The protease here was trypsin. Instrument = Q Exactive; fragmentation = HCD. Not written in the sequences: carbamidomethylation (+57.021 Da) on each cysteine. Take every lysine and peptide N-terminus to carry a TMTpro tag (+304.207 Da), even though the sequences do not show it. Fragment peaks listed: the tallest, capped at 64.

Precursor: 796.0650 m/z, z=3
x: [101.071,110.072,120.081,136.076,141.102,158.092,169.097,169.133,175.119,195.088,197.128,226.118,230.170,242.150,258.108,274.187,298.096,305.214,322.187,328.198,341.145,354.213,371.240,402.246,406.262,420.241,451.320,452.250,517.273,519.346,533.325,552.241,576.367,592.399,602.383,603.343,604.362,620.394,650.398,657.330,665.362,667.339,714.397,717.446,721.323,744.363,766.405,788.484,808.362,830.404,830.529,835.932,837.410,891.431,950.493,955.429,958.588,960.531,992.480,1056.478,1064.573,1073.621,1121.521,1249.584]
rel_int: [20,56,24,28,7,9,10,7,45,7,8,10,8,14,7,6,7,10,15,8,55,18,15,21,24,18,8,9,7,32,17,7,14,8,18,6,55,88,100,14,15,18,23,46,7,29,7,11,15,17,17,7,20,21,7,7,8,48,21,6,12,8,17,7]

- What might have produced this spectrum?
  TLTPAGDLQETFSGM[Oxidation]DQVR (almost certain)

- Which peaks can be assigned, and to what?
  175.119 is y1 +R, 274.187 is y2 +V, 402.246 is y3 +Q, 517.273 is y4 +D, 721.323 is y6 +GM[Oxidation], 808.362 is y7 +S, 955.429 is y8 +F, 1056.478 is y9 +T, 406.262 is b1 +T, 519.346 is b2 +L, 620.394 is b3 +T, 717.446 is b4 +P, 788.484 is b5 +A, 960.531 is b7 +GD, 1073.621 is b8 +L, 158.092 is y1-NH3, 657.330 is y6-CH4SO, 744.363 is y7-CH4SO, 891.431 is y8-CH4SO, 992.480 is y9-CH4SO, 1121.521 is y10-CH4SO, 1249.584 is y11-CH4SO, 602.383 is b3-H2O, 592.399 is a3, 226.118 is internal PAG, 341.145 is internal PAGD, 101.071 is Imm-Q, 120.081 is Imm-F, 305.214 is tag ion

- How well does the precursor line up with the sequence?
  Compared with the calculated m/z (796.0675), the error amounts to -3.1 ppm.